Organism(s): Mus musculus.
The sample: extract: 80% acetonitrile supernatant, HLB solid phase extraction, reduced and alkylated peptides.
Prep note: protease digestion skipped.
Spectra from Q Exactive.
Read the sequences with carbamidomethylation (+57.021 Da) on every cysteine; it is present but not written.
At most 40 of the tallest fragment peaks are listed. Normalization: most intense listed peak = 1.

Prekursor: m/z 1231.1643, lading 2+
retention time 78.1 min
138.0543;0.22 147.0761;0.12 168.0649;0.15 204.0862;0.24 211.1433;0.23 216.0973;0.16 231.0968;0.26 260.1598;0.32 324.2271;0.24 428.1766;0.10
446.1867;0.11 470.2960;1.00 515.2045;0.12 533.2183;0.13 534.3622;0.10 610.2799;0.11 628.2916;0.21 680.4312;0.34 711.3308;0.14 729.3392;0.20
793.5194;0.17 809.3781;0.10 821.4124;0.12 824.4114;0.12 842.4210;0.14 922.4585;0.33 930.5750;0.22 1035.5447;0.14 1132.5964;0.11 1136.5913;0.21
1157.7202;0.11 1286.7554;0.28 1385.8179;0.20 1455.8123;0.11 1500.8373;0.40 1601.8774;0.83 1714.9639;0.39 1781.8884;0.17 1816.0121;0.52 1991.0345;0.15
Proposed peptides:
1. TESQSLTLTDVENLHLPLPLLQ (99%)
Modifications: none
Calculated mass: 2460.3112 Da
Precursor mass error: +1.2 ppm
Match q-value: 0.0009
Protein: Beta-casein (CSN2, P02666)
Protein positions: 135-156
Protein's organism: Bos taurus
Residues the ladder does not order: T1-E2, S3-Q4, V11-L14, P17-L18, P19-L20
Matched peaks: y4 = 470.30, y14 = 1601.88, y16 = 1816.01, y13 = 1500.84, y15 = 1714.96, y6 = 680.43, y2 = 260.16, b2 = 231.10, int(LPL) = 324.23, int(LP) = 211.14, y8 = 930.58, b6-H2O = 628.29, b7-H2O = 729.34, y12 = 1385.82, b16 = 1781.89, y7 = 793.52, int(SQ) = 216.10, b8-H2O = 842.42, b5 = 533.22, y1 = 147.08, b5-H2O = 515.20, b4 = 446.19, b4-H2O = 428.18, int(PLPLL) = 534.36